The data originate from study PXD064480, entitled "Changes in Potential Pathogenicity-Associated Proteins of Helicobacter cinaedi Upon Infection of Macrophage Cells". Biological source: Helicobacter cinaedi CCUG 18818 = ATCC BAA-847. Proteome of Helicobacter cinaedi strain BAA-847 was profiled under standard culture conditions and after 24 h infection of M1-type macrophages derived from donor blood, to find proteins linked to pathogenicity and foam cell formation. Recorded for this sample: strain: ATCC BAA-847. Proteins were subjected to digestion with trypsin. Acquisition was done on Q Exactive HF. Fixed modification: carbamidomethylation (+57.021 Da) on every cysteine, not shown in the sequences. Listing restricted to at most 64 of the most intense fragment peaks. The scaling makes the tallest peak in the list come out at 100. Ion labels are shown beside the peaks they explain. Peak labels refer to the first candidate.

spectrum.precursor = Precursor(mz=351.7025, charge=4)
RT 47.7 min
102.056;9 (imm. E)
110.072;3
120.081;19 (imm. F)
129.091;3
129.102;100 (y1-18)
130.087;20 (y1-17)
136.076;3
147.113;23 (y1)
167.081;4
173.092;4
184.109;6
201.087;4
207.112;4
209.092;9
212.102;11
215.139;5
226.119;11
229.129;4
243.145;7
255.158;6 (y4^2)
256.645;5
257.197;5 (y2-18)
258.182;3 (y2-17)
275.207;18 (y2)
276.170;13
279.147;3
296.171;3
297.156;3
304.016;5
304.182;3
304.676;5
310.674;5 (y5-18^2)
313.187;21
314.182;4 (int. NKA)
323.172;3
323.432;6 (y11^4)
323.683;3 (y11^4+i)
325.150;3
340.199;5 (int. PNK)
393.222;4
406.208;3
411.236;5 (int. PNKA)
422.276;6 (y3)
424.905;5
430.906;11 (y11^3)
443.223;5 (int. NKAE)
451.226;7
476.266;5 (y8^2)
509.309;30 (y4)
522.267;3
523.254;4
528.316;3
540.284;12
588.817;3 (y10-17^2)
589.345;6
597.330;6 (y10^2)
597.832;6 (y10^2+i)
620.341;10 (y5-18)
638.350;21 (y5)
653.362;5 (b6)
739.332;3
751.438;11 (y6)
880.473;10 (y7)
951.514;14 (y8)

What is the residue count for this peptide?
The peptide has 12 residues.

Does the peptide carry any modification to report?
No modification to report.

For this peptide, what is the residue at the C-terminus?
The residue is lysine (K).

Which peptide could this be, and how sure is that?
LPNKAELESFKK
Est. probability: 99%
Close rivals: none